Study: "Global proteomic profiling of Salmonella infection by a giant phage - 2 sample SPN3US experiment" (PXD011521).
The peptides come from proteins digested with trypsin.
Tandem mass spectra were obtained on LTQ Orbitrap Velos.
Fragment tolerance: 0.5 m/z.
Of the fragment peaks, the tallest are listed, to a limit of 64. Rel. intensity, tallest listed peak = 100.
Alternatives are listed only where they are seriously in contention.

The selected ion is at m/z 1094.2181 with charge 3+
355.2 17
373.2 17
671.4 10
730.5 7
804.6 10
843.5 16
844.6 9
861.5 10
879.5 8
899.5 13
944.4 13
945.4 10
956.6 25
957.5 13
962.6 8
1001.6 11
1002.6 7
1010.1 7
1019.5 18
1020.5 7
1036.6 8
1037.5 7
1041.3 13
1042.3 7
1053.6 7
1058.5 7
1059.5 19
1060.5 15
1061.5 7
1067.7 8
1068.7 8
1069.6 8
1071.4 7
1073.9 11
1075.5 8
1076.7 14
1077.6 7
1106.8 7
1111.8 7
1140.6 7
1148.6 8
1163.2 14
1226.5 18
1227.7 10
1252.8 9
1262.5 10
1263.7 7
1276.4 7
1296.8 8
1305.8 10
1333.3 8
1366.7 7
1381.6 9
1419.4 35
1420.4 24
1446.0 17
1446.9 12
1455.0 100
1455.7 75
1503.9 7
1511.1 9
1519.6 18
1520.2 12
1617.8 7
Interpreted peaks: 373.2 [y3 +EPK], 671.4 [y6 +NIA], 899.5 [y8 +DL], 956.6 [y9 +G], 1069.6 [y10 +L], 1111.8 [y22++], 1276.4 [y25++ +LTD], 730.5 [b7], 843.5 [b8 +L], 944.4 [b9 +T], 1059.5 [b10 +D], 1617.8 [b16], 1041.3 [b21++], 1163.2 [b23++ +ML], 1305.8 [b26++ +GDL], 1419.4 [b28++ +NI], 1455.0 [b29++ +A], 1519.6 [b30++ +E], 355.2 [y3-H2O], 879.5 [b18-H2O++], 1296.8 [b26-H2O++], 1446.0 [b29-H2O++], 844.6 [b8 M+1], 945.4 [b9 M+1], 957.5 [y9 M+1], 1060.5 [b10 M+1]
ID: GLPYISVLTDPTM(+15.99)GGVSASFAMLGDLNIAEPK
How sure: 0.65
Alternative assignments: GLPYISVLTDPTMGGVSASFAM(+15.99)LGDLNIAEPK (confidence 0.20)
The doubt is over which residue is modified.
Precursor neutral mass: 3279.632 Da